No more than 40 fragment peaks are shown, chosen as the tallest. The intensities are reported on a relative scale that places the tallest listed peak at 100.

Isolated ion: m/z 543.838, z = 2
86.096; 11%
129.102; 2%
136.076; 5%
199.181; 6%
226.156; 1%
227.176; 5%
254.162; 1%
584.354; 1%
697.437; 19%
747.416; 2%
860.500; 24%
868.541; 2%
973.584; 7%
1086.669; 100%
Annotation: 697.437: y6, 860.500: y7, 973.584: y8, 227.176: b2, 868.541: b7, 199.181: a2, 1086.669: prec, 226.156: PK internal, 254.162: PR internal, 86.096: immonium L/I, 136.076: immonium Y
Candidate sequences:
- ILYPRPKSL (99%)
Elemental formula: C52H87N13O12; Matched intensity: 97%; Backbone bonds with an ion: 4 of 8; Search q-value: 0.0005; Taxon: Homo sapiens; Measured neutral mass: 1085.661 Da; Residues the ladder does not order: P4-K7, S8-L9

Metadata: Sample source (organism): Homo sapiens. Experimental condition: run type: fraction series; strain: SK-N-MC expressing HLA-A*02:01; material: cells; health: Ewing sarcoma; treatment: untreated; extract: HLA class I peptides (bb7.2 immunoprecipitation); fraction: 8. The workflow contained no protease digestion step. Recorded on Orbitrap Fusion.